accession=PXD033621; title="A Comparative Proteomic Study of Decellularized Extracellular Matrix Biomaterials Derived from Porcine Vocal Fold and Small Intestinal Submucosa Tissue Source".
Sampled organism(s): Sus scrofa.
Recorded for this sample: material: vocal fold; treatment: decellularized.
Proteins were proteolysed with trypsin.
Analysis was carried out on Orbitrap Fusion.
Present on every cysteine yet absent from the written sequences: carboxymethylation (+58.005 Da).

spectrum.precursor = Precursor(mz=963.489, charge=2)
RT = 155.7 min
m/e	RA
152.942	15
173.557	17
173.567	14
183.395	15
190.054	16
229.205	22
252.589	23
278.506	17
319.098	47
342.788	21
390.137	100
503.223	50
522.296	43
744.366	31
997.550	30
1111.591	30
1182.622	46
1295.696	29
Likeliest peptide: (+42.01)-M(+15.99)EALQLANSAFAVDLFK
Estimated probability: 99%
Also possible: n/a
Elemental formula: C87H136N20O27S; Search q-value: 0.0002; Measured neutral mass: 1924.963 Da
Peak identities:
ion	m/z
b1	190.054
b2	319.098
b3	390.137
b4	503.223
y4	522.296
b6	744.366
y9	997.550
y10	1111.591
y11	1182.622
y12	1295.696